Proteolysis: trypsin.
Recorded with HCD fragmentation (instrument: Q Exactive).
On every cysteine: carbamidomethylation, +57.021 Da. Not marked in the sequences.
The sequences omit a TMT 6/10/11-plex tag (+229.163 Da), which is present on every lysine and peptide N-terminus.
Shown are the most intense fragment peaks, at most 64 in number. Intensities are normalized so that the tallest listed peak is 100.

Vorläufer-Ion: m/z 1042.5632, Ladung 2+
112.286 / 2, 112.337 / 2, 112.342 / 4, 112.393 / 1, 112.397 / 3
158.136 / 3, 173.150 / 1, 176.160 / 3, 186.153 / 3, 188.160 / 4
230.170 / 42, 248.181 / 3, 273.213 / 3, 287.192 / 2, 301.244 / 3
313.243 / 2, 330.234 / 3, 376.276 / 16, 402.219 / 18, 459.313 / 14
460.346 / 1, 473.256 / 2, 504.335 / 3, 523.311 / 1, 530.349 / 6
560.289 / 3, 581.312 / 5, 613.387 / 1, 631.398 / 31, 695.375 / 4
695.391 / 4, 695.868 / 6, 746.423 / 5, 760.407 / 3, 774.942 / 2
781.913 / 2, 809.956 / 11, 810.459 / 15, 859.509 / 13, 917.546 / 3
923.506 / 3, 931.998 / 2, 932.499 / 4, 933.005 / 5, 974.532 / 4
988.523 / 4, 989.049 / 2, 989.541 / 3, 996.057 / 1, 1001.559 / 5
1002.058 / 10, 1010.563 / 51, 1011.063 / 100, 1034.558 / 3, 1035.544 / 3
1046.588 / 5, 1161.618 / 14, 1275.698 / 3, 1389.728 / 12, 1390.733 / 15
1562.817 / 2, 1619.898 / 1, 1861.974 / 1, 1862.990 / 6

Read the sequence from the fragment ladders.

Precursor m/z 1042.5632, charge 2+, neutral mass 2083.112 Da.

The y ladder begins at 19.018 (water plus a proton) and is read from the C-terminus:
y1 376.276: +357.258 = K(+229.16)
y2 523.311: +147.035 = M(+15.99)
y4 695.391: +172.080 = possibly A + T (order not shown)
y6 923.506: +228.115 = possibly D + L/I, or E + V (order not shown)
Last y ion to MH+: 1160.61 = an unassigned stretch

For the b series, read from the N-terminus and start from a proton (1.007):
b1 287.192: +286.185 = G with the terminal +229.16
b2 402.219: +115.027 = D
b3 473.256: +71.037 = A
b4 560.289: +87.033 = S
b5 917.546: +357.257 = K(+229.16)
b6 1046.588: +129.042 = E
b7 1161.618: +115.030 = D
b9 1389.728: +228.110 = possibly D + L/I, or E + V, or M + P (order not shown)

Sequence with mass gaps: GDASKED{228.110}{172.080}M(+15.99)K.

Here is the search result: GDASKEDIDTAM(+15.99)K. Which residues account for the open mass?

228.110 = ID (calculated 228.111)
172.080 = TA (calculated 172.085)
Peptide mass: 2083.108 Da (calculated).

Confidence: near certain, 99%
Peak annotations: 376.276 -> y1; 523.311 -> y2; 695.391 -> y4; 923.506 -> y6; 287.192 -> b1; 402.219 -> b2; 473.256 -> b3; 560.289 -> b4; 917.546 -> b5; 1046.588 -> b6; 1161.618 -> b7; 581.312 -> b7++; 1389.728 -> b9; 459.313 -> y2-CH4SO; 530.349 -> y3-CH4SO; 631.398 -> y4-CH4SO; 746.423 -> y5-CH4SO; 859.509 -> y6-CH4SO; 974.532 -> y7-CH4SO; 1010.563 -> p-CH4SO++; 230.170 -> tag ion; 1011.063 -> p-CH4SO++ 13C; 1390.733 -> b9 13C